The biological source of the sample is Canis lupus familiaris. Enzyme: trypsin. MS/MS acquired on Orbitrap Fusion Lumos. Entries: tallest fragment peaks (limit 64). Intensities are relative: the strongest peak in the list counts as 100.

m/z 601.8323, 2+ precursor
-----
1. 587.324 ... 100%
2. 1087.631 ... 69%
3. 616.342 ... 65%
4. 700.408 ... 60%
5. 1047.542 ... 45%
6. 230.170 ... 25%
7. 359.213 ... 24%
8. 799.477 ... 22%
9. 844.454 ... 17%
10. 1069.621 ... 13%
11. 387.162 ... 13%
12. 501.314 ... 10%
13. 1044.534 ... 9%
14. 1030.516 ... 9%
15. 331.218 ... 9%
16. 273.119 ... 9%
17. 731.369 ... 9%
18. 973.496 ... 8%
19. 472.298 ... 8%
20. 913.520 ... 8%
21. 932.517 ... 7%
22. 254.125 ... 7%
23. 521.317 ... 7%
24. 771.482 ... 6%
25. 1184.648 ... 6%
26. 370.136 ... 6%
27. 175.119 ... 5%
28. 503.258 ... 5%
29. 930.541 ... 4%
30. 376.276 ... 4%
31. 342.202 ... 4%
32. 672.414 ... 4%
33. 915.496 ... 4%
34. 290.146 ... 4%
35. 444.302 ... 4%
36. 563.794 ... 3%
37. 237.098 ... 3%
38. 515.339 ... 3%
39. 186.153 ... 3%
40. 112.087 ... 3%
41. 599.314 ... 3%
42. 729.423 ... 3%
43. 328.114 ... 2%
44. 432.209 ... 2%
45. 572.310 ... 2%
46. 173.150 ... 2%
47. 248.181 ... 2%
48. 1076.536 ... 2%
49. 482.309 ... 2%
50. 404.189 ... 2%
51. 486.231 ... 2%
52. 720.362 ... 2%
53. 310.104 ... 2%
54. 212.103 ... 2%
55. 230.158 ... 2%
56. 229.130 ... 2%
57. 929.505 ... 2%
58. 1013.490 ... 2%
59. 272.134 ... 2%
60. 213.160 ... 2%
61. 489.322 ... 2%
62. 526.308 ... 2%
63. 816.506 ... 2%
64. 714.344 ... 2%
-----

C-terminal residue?
Aspartate, symbol D.

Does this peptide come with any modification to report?
Yes, as follows: a TMT 6/10/11-plex tag on the N-terminus.

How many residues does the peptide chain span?
Its length is 8 residues.

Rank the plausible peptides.
(tmt)-EIDLVNRD - almost certain

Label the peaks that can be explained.
112.087 [imm(R-NH3)] | 213.160 [LV internal] | 230.170 [whole tag] | 272.134 [y2-H2O] | 273.119 [y2-NH3] | 290.146 [y2] | 331.218 [a1] | 342.202 [IDL internal] | 359.213 [b1] | 387.162 [y3-NH3] | 404.189 [y3] | 444.302 [a2] | 472.298 [b2] | 486.231 [y4-NH3] | 503.258 [y4] | 526.308 [b7-H2O 2+] | 587.324 [b3] | 599.314 [y5-NH3] | 616.342 [y5] | 672.414 [a4] | 700.408 [b4] | 714.344 [y6-NH3] | 731.369 [y6] | 771.482 [a5] | 799.477 [b5] | 844.454 [y7] | 913.520 [b6] | 1069.621 [b7]

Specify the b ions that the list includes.
b1, b2, b3, b4, b5, b6 and b7.